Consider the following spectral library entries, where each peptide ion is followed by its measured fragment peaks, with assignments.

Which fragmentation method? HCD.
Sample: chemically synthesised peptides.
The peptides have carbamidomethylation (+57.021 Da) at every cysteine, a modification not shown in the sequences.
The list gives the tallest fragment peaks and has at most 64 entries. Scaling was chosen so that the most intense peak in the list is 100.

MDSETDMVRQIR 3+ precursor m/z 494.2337
120.081 18
129.102 2
136.076 7
165.102 4
175.119 3 y1
201.069 4
210.123 7
219.079 7 a2
247.075 20 b2
259.107 3
260.196 2
276.134 8
329.177 4
378.177 2
386.689 10
395.203 7
401.739 4 y6++
417.244 5
419.240 42
432.236 4
436.721 4
442.206 4
450.719 19
460.562 4
472.236 2
472.567 2
478.231 10
478.896 3
482.553 3
482.901 6
483.231 9
484.798 3
485.242 3
485.745 4
487.576 6
487.907 9
488.230 23 p-H2O+++
488.904 50
509.780 10 y8++
518.255 12
523.734 4
525.753 5
532.251 17
546.288 6
574.297 9 y9++
582.302 17
595.288 4
595.801 2
603.803 50
611.325 3
611.820 9
617.813 90 y10++
625.305 2
657.350 2
659.318 9
666.324 11 y11-H2O++
667.832 25
675.326 100 y11++
685.377 2
710.358 5
772.371 3
825.387 3
900.431 8
1063.502 2
Reliability: confident, 99%